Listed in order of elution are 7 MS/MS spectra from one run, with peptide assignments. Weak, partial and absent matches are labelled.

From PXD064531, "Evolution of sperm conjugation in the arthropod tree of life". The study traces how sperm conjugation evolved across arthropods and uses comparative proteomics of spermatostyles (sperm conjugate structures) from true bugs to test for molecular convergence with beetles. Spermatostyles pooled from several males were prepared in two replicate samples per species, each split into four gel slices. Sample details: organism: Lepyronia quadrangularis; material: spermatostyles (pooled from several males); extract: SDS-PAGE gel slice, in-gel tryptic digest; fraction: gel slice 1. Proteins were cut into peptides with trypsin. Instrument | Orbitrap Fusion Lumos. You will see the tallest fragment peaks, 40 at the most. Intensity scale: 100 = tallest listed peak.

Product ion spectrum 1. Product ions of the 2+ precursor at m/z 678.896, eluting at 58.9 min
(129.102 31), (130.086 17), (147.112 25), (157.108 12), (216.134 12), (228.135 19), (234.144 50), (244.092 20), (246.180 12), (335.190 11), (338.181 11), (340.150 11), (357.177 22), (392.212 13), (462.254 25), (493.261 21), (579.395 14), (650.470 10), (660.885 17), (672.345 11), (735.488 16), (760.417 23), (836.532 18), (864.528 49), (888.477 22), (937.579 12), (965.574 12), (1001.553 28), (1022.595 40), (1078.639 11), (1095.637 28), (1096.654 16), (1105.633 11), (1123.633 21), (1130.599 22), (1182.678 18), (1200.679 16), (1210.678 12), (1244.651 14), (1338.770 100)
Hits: unidentified

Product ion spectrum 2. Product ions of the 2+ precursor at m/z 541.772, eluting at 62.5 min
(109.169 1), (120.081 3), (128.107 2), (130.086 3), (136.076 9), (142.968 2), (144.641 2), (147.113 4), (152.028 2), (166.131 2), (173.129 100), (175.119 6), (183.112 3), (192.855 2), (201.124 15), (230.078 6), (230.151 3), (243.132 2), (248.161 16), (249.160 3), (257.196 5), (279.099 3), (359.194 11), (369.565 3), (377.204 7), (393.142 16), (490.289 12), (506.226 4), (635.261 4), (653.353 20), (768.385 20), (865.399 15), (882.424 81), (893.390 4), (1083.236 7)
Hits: none found

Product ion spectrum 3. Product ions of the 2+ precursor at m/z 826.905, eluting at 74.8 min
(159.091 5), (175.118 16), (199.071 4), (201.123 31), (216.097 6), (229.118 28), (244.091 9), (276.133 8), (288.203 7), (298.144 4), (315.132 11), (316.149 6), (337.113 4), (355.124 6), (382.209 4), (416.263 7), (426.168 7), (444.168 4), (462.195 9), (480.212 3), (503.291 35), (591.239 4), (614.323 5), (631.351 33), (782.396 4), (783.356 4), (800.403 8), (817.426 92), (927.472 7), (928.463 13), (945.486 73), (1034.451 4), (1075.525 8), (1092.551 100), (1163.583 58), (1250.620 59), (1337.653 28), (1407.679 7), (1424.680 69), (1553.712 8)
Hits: none found

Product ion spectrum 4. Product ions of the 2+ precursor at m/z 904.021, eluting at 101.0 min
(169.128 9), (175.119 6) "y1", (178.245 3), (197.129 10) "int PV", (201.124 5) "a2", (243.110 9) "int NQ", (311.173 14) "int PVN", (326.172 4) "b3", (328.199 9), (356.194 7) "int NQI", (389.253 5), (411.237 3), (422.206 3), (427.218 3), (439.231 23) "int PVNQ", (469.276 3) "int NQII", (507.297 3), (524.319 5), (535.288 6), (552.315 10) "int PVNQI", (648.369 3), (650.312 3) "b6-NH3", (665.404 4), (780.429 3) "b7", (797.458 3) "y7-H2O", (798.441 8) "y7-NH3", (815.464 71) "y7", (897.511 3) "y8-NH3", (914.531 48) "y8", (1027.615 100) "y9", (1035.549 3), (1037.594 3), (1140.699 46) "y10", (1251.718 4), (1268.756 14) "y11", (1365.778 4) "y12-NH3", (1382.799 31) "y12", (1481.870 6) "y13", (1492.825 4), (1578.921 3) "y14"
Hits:
#1 DIPVNQIIVPTVE[Methyl]TVR: 80%

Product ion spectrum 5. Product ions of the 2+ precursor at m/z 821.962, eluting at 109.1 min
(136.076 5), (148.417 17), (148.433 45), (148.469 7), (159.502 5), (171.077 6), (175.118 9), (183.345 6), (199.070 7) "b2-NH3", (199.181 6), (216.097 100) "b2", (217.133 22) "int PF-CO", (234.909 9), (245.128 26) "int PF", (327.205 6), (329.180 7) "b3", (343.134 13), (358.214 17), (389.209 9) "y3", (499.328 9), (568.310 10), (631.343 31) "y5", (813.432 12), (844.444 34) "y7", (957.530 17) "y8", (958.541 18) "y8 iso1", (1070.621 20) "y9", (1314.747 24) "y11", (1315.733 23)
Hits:
#1 TNIPFLLNVLQ[Deamidated]NQK: 70%
#2 TNIPFLLN[Deamidated]VLQNQK: 10%
#3 TNIPFLLNVLQN[Deamidated]QK: 10%
#4 TNIPFLLNVLQNQ[Deamidated]K: 5%

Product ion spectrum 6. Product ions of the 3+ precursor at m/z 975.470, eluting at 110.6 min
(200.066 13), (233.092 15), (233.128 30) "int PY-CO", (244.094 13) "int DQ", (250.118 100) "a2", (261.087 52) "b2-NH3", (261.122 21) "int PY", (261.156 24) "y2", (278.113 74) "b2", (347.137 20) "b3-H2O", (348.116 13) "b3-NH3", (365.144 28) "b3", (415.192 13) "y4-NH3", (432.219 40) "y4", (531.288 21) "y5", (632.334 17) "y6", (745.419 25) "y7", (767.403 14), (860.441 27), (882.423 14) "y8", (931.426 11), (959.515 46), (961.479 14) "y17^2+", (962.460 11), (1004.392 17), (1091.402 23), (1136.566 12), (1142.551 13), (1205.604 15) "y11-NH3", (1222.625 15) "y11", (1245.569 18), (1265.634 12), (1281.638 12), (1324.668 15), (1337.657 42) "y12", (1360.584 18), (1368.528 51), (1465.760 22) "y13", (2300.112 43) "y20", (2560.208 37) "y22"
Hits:
#1 NYSPYYNTIDDLKDQIVDLTVGNNK plus a sodium ion in place of a proton (+21.982 Da), site not determined: 90%

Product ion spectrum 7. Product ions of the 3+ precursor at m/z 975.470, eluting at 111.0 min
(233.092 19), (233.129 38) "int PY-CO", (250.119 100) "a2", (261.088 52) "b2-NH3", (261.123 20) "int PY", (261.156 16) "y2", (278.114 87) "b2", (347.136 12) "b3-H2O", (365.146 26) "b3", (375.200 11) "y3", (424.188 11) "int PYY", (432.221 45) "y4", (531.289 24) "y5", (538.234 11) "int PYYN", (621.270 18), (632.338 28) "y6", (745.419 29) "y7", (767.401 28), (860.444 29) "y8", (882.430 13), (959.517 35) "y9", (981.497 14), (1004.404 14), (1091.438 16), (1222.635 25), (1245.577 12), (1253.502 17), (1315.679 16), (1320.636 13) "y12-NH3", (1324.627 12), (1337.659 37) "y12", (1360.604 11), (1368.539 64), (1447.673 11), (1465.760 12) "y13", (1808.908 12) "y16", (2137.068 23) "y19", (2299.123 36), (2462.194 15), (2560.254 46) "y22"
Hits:
#1 NYSPYYNTIDDLKDQIVDLTVGNNK with a sodium ion in place of a proton (+21.982 Da); the site is not settled: 90%